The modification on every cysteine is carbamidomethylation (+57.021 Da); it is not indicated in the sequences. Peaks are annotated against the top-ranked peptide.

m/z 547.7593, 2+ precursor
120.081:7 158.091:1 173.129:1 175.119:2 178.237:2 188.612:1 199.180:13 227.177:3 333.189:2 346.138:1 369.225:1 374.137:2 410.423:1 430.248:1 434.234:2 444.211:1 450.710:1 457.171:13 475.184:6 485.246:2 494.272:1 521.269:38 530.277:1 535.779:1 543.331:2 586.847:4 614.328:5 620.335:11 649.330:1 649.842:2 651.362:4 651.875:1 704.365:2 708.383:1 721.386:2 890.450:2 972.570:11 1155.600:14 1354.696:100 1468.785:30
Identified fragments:
120.081  Imm-F
158.091  y_1-NH3
175.119  y_1
333.189  y_3
346.138  a_3
374.137  b_3
434.234  y_4
457.171  b_4-H2O
475.184  b_4
521.269  y_5
620.335  y_6
704.365  y_7-NH3
721.386  y_7
ID: (pyro)-QDFTVSTTGR
Conf.: confident, 99%
Molecular formula: C46H71N13O18
Bonds covered: 6 of 9
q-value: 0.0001
Species: Trichoplusia ni
Neutral mass: 1093.504 Da
Order not fixed by the main ion series: Q1-F3, T8-G9

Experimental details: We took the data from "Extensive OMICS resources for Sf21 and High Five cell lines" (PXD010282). The study's record names Spodoptera frugiperda and Trichoplusia ni. Conditions of this sample: strain: High Five; material: cells; extract: tryptic peptides, high pH reversed-phase prefractionated; method: MaxQuant Andromeda peak list, HCD FTMS. The digest was prepared with trypsin. Processing: isotope clusters collapsed and converted to charge 1; other peaks left as measured.